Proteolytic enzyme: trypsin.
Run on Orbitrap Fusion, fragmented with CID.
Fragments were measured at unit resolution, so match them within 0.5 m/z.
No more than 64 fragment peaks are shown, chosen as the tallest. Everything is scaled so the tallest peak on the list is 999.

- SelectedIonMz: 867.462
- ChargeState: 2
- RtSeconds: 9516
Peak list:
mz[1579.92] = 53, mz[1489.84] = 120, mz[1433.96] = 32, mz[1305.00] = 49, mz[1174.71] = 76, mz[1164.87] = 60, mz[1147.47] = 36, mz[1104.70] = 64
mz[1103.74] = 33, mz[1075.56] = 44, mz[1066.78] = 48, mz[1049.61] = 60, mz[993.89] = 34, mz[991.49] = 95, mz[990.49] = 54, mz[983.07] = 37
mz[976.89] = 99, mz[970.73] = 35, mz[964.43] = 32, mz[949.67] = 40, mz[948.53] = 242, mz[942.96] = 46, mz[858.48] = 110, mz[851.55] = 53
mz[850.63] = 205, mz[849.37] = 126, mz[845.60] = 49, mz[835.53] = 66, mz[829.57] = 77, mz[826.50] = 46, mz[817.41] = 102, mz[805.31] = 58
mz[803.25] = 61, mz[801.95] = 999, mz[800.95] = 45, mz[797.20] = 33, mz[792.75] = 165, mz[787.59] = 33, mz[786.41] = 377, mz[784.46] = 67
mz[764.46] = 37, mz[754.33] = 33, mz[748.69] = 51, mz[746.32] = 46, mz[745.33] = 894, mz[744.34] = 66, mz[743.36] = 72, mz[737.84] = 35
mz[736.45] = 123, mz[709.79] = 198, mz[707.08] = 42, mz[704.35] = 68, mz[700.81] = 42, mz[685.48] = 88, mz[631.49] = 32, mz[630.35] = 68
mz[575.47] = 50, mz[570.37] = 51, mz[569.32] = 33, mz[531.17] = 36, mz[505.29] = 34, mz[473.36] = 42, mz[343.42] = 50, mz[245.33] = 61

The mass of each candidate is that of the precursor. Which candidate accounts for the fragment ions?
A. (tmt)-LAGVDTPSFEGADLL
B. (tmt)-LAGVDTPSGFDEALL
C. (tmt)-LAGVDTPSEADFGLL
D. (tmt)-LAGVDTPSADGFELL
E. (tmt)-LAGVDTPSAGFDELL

B ((tmt)-LAGVDTPSGFDEALL). Matched b and y ions: 12 for A, 14 for B, 12 for C, 12 for D and 12 for E.

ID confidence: near certain, 99%
Peaks accounted for:
245.33,y2
343.42,b1
570.37,b4
685.48,b5
764.46,y7
786.41,b6
787.59,b6 13C
858.48,prec-H2O^2
948.53,y9
949.67,y9 13C
970.73,b8
1049.61,y10
1174.71,b10
1489.84,b13